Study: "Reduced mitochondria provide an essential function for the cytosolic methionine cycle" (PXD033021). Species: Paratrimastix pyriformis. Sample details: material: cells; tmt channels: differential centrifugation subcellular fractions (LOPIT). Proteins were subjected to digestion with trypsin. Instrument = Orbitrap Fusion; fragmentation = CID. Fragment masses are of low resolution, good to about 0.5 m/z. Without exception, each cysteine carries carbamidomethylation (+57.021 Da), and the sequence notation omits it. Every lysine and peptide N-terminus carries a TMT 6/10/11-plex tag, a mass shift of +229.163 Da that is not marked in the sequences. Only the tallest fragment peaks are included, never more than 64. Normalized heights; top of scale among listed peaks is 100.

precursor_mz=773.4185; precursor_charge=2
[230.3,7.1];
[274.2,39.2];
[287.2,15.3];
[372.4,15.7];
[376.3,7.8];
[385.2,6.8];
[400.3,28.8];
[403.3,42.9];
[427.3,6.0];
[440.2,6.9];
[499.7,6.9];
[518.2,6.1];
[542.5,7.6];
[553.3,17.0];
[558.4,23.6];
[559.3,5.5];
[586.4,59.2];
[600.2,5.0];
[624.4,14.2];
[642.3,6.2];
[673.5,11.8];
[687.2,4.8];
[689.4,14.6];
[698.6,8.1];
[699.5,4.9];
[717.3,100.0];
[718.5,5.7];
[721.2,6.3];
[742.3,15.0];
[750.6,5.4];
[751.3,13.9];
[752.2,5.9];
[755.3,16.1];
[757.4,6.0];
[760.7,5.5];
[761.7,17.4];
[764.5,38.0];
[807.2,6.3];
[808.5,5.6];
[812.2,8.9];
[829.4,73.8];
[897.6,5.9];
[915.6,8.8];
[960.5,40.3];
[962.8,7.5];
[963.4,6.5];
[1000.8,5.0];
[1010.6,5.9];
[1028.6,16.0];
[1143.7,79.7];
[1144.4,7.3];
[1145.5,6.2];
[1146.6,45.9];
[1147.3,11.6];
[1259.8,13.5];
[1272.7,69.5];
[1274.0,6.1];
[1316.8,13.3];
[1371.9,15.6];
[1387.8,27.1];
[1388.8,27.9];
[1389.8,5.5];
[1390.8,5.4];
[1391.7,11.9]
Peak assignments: y2 +VR = 274.2, y3 +E = 403.3, y4 +D = 518.2, y7 +PTI = 829.4, y8 +M = 960.5, y9 +W = 1146.6, y10 +L = 1259.8, b1 +G = 287.2, b2 +L = 400.3, b3 +W = 586.4, b4 +M = 717.3, b6 +PT = 915.6, b7 +I = 1028.6, b8 +D = 1143.7, b9 +E = 1272.7, b10 +V = 1371.9, y3-H2O = 385.2, b6-H2O = 897.6, b7-H2O = 1010.6, a2 = 372.4, a3 = 558.4, a4 = 689.4, parent-H2O²⁺ = 764.5, b4 M+1 = 718.5
Top candidate: GLWMPTIDEVR
Probability correct: 0.99
Mods: only the fixed ones
Calculated monoisotopic mass: 1544.8224 Da
Mass error: +0.0 ppm
Backbone bonds with an ion: 9 of 10
Species: Paratrimastix pyriformis
Precursor neutral mass: 1544.822 Da